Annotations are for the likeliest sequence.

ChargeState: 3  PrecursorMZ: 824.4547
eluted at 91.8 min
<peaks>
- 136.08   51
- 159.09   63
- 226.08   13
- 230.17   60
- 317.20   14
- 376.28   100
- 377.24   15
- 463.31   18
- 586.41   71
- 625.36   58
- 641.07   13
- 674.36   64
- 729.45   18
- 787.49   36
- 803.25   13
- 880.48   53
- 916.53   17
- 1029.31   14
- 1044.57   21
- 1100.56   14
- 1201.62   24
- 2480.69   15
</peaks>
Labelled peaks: imm Y 136.08 | whole tag 230.17 | y1 376.28 | b1 377.24 | y3 586.41 | b3 625.36 | y6 787.49 | b6 880.48 | y7 916.53 | b8 1100.56 | b9 1201.62
Sequence: (tmt)-FFTPTGYGTLIQEGGSPIK(tmt)
Reliability: 0.99
Chemical formula: C110[13C]8H181N23[15N]2O32
Calculated monoisotopic mass: 2470.3514 Da
Precursor mass error: -3.7 ppm
Explained intensity: 65%
Cleavages seen: 9 of 18
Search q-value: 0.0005
Precursor neutral mass: 2470.342 Da
Termini: one end was not made by the enzyme
Order not shown by the fragments: F2-T3, P4-G6, Y7-G8, L10-Q12, G14-S16, P17-I18

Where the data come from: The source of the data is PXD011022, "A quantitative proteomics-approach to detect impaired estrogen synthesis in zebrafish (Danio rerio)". Sample origin: Danio rerio. The sample: material: liver; time: 21 days exposure. Digestion was done with trypsin. The data come from Q Exactive.